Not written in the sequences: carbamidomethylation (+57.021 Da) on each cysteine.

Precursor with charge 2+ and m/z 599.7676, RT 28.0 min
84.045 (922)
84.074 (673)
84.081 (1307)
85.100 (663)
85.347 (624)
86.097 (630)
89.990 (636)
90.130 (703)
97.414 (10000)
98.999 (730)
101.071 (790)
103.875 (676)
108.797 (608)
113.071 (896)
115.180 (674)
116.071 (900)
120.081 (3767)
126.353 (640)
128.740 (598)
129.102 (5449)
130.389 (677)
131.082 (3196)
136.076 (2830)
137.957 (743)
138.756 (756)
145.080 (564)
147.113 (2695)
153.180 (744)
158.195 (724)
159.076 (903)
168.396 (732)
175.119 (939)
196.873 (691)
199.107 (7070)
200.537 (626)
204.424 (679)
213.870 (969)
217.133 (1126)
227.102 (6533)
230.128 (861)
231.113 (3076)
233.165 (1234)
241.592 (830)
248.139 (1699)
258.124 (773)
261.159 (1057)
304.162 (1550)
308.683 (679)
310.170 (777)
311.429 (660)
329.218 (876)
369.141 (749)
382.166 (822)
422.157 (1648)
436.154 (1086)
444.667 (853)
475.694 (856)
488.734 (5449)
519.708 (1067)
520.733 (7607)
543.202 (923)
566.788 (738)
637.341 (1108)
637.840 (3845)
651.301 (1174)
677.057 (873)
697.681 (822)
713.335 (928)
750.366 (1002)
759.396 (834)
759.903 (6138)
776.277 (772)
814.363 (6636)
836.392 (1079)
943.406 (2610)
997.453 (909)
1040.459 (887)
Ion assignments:
147.113	y1 +K
651.301	y5
814.363	y6 +Y
943.406	y7 +E
1040.459	y8 +P
520.733	y8++
159.076	b2 +GT
129.102	y1-H2O
329.218	y3-CH4SO
750.366	y6-CH4SO
488.734	y8-CH4SO++
131.082	a2
422.157	int. EYE
84.045	immonium E-H2O
84.081	immonium K-NH3
136.076	immonium Y
Call: GTPEYEEM[Oxidation]VK
Assignment confidence: 0.99
Modifications: oxidation on M8
Share of listed intensity explained: 35%
Bond coverage: 5 of 9
Order not fixed by the main ion series: G1-T2, E6-V9

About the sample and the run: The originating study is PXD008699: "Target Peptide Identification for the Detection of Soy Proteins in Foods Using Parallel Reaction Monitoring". organism=Glycine max. Conditions of this sample: material: seed (soy ingredient); extract: Tris-HCl urea DTT PVPP buffer, tryptic digest. The peptides come from proteins digested with trypsin. Fragmentation by HCD; spectra measured on Q Exactive.